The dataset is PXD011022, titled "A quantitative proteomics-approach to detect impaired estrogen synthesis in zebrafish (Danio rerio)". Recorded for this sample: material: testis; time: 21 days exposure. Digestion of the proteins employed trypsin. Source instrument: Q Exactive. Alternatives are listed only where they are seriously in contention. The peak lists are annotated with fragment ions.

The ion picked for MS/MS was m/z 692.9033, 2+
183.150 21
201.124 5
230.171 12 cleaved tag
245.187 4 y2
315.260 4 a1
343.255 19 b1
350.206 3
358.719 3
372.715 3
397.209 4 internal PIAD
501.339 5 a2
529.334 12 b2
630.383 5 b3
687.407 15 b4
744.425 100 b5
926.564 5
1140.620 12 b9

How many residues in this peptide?
The peptide has 11 residues.

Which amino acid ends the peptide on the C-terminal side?
L/I, leucine or isoleucine.

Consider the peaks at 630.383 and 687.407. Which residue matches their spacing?
The peaks are 57.024 apart, matching glycine (G) with residue mass 57.021.

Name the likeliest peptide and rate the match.
(tmt)-LWTGGPIADIL - 99%

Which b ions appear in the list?
b1, b2, b3, b4, b5 and b9.

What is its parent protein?
pancreatic elastase II (ela2, F1Q5I4), residues 160 to 170.